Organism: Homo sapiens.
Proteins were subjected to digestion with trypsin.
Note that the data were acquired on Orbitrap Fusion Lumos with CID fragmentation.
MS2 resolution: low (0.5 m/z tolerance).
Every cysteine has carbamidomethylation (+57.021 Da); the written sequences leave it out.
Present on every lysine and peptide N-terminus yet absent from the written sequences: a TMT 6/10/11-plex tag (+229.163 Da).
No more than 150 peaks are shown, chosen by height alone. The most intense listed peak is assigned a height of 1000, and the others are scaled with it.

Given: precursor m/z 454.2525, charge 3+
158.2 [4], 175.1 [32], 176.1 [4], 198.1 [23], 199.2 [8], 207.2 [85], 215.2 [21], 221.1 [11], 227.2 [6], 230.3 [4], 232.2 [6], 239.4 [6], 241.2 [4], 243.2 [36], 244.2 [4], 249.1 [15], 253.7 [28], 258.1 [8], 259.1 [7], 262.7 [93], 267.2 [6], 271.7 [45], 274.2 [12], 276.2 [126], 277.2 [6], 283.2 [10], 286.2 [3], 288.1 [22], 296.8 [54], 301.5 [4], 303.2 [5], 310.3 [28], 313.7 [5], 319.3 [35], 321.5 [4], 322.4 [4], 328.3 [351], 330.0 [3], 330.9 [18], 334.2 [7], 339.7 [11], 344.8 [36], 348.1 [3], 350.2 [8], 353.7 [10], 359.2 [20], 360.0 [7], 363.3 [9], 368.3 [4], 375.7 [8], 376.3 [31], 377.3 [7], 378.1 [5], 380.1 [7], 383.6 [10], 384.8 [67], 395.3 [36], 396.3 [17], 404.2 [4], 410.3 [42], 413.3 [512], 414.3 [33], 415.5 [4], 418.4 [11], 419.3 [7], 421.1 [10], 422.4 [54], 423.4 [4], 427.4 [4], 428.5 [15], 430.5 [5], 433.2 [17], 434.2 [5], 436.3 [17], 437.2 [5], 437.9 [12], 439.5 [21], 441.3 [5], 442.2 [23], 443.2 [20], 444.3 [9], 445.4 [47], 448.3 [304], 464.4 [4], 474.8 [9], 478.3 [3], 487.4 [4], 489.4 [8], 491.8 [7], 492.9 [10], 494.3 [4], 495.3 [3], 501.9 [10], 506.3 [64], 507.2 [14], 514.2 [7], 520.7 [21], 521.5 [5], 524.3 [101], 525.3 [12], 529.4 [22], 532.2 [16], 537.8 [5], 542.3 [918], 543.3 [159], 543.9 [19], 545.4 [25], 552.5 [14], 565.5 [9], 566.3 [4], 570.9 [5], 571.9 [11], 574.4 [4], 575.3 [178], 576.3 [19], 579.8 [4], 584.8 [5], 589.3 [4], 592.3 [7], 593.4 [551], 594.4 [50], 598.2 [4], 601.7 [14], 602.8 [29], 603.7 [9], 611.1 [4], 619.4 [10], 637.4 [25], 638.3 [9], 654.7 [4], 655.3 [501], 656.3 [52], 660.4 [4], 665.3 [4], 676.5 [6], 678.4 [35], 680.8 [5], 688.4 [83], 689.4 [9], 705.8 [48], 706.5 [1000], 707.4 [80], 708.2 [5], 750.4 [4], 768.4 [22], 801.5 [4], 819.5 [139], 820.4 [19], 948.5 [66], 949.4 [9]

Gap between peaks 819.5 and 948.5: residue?
The peaks are 129.0 apart, matching glutamate (E) with residue mass 129.0.

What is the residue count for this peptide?
Number of residues: 9.

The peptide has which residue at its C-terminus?
Arginine, i.e. R.

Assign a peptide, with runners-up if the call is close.
1. EFSIIEHTR	0.99

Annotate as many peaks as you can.
175.1: y_1
207.2: y_3 2+
262.7: y_4-H2O 2+
271.7: y_4 2+
276.2: y_2
328.3: y_5 2+
344.8: b_4-H2O 2+
384.8: y_6 2+
395.3: y_3-H2O
410.3: b_5 2+
413.3: y_3
414.3: y_3 13C
448.3: precursor-H2O 3+
506.3: b_2
507.2: b_2 13C
524.3: y_4-H2O
525.3: y_4-H2O 13C
542.3: y_4
575.3: b_3-H2O
576.3: b_3-H2O 13C
593.4: b_3
594.4: b_3 13C
637.4: y_5-H2O
638.3: y_5-H2O 13C
655.3: y_5
656.3: y_5 13C
688.4: b_4-H2O
689.4: b_4-H2O 13C
706.5: b_4
707.4: b_4 13C
768.4: y_6
819.5: b_5
820.4: b_5 13C
948.5: b_6
949.4: b_6 13C

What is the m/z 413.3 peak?
Assignment for m/z 413.3: y_3, i.e. the last 3 residues (HTR), charge 1+.

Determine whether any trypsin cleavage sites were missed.
Zero missed sites.

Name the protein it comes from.
Outer kinetochore KNL1 complex subunit KNL1 (KNL1, Q8NG31), residues 151 to 159.